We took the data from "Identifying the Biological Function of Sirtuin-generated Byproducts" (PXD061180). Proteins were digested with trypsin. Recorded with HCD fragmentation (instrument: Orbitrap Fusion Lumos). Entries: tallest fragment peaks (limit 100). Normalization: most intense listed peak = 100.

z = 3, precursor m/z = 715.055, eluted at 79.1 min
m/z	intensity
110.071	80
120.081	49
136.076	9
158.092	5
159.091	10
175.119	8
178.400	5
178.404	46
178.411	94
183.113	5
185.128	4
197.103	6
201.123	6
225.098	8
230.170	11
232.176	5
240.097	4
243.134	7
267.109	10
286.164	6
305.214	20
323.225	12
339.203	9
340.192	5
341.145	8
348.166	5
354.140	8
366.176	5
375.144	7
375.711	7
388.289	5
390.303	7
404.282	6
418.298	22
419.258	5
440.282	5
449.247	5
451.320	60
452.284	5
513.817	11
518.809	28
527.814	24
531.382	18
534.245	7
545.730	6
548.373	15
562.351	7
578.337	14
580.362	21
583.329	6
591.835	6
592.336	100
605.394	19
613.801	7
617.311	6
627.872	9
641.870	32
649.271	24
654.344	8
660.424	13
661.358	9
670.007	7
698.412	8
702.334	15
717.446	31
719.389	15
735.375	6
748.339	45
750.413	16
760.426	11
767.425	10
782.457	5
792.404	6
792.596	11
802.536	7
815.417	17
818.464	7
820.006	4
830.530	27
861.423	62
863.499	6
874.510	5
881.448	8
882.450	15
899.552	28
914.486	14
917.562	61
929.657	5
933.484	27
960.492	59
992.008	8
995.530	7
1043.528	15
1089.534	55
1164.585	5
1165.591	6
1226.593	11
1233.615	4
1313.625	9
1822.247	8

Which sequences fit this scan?
* [+304.2071]-LIEGLSHEVIVS[+27.9949]AAC[+57.0215]GR | 90%

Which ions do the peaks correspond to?
592.336 (b8(2+)); 110.071 (H immonium); 861.423 (y8); 917.562 (b6); 960.492 (y9); 1089.534 (y10); 748.339 (y7); 641.870 (b9(2+)); 717.446 (b4); 518.809 (b7-H2O(2+)); 899.552 (b6-H2O); 830.530 (b5); 527.814 (b7(2+)); 649.271 (y6); 418.298 (b1); 305.214 (cleaved tag); 531.382 (b2); 660.424 (b3); 1226.593 (y11); 267.109 (internal-HE); 1313.625 (y12); 175.119 (y1); 698.412 (b10(2+)); 354.140 (internal-SHE); 225.098 (internal-SH); 375.144 (y3-NH3); 243.134 (internal-IE); 390.303 (a1); 534.245 (y5); 802.536 (a5); 613.801 (y11(2+)); 583.329 (b8-H2O(2+)); 197.103 (internal-SH-CO); 201.123 (internal-LS); 348.166 (internal-HEV-H2O); 366.176 (internal-HEV); 183.113 (internal-LS-H2O); 158.092 (y1-NH3)

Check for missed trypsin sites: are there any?
The peptide contains none.

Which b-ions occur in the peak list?
b1, b2, b3, b4, b5, b6, b7, b8, b9 and b10.

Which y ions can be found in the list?
y1, y5, y6, y7, y8, y9, y10, y11 and y12.